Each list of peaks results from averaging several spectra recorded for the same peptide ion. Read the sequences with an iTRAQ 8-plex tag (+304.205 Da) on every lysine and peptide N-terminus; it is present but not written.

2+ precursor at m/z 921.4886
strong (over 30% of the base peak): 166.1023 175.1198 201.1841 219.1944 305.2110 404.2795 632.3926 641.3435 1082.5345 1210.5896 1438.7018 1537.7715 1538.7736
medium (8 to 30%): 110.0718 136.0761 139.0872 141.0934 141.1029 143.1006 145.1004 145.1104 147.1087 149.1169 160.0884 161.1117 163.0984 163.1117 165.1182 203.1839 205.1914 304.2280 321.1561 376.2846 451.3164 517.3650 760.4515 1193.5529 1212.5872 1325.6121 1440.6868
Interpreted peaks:
y1 +R: 175.1198
y5: 641.3435
y9: 1082.5345
y10 +Q: 1210.5896
y11 +D: 1325.6121
y12 +L: 1438.7018
b1 +V: 404.2795
b2 +L: 517.3650
b3 +D: 632.3926
b4 +Q: 760.4515
y2-NH3: 321.1561
y10-NH3: 1193.5529
a1: 376.2846
imm. Y: 136.0761
cleaved tag: 305.2110
Match: VLDQPTQDGFVYR, very high, 99%
Mods: only the fixed ones | Source protein: Bifunctional glutamine synthetase adenylyltransferase/adenylyl-removing enzyme (glnE, P30870) | Residues: 209-221 | Organism: Escherichia coli

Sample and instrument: Origin (species): Escherichia coli. The data were collected using HCD fragmentation.